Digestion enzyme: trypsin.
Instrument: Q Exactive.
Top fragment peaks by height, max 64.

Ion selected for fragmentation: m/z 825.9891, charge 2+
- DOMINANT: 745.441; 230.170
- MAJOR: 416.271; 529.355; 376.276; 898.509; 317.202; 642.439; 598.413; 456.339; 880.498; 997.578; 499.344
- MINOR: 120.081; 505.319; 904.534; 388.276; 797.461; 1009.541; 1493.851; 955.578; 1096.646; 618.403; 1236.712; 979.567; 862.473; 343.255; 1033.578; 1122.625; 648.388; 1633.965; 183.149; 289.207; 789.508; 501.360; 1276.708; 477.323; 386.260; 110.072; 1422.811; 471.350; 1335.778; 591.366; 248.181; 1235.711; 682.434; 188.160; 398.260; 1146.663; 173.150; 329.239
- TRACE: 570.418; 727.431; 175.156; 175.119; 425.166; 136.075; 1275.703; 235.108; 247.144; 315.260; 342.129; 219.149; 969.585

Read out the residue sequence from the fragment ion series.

Precursor: m/z 825.9891; charge: 2+; neutral mass: 1649.964 Da.

The y ions, taken from the C-terminus, build up from water plus a proton (19.018):
y1 376.276: +357.258 = K(+229.16)
y2 505.319: +129.043 = E
y3 618.403: +113.084 = L/I
y5 862.473: +244.070 = a gap (could be D + E, or M(+15.99) + P, in either order)
y6 1009.541: +147.068 = F
y7 1122.625: +113.084 = L/I
y8 1235.711: +113.086 = L/I
Mass difference, last y ion to MH+: 415.26 = a gap (could be W, or S + V, after taking off the terminal +229.16, in either order)

We read the b series from the N-terminus, starting from a proton (1.007):
b1 317.202: +316.195 = S with the terminal +229.16
b2 416.271: +99.069 = V
b3 529.355: +113.084 = L/I
b4 642.439: +113.084 = L/I
b5 789.508: +147.069 = F
b6 904.534: +115.026 = D
b7 1033.578: +129.044 = E
b8 1146.663: +113.085 = L/I
b9 1275.703: +129.040 = E
Beyond the last b ion, up to the whole peptide (MH+, less water): 357.26 = K(+229.16)

The matching peptide is [TMT6plex]-SVILFDEIEK[TMT6plex]; 1649.965 Da is its calculated mass. The steps do not tell L from I, so the letters chosen there are not shown by the ladders.

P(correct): 99%
Fragment ions: F immonium 120.081; intact tag 230.170; a1 289.207; b1 317.202; y1 376.276; a2 388.276; b2-H2O 398.260; b2 416.271; a3 501.360; y2 505.319; b3 529.355; y3 618.403; b4 642.439; b5 789.508; y5 862.473; b6 904.534; y6 1009.541; b7 1033.578; y7 1122.625; b8 1146.663; y8 1235.711; b9 1275.703